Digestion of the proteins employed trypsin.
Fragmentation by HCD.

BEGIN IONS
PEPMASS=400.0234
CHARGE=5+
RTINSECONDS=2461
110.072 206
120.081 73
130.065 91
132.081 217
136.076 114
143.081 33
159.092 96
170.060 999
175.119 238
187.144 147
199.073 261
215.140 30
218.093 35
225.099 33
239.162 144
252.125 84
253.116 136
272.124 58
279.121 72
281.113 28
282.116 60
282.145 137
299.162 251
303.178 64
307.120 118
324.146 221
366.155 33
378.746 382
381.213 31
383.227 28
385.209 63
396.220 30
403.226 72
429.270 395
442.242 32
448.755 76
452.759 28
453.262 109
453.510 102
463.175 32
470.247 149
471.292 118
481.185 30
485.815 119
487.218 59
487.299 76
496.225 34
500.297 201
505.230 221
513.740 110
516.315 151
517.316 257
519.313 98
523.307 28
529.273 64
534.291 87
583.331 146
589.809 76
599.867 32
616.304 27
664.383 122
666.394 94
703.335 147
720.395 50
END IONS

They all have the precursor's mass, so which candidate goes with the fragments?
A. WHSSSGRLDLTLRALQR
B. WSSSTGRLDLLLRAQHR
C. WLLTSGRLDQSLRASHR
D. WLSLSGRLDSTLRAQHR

Select A (WHSSSGRLDLTLRALQR).

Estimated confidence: 99%
Interpreted peaks: 110.072: imm(H), 159.092: imm(W), 175.119: y_1, 215.140: y_5 3+, 303.178: y_2, 324.146: b_2, 378.746: y_6 2+, 429.270: y_7 2+, 442.242: int(GRLD), 471.292: y_12 3+, 485.815: y_8 2+, 487.299: y_4, 500.297: y_13 3+, 505.230: b_9-NH3 2+, 513.740: b_9 2+, 599.867: y_10 2+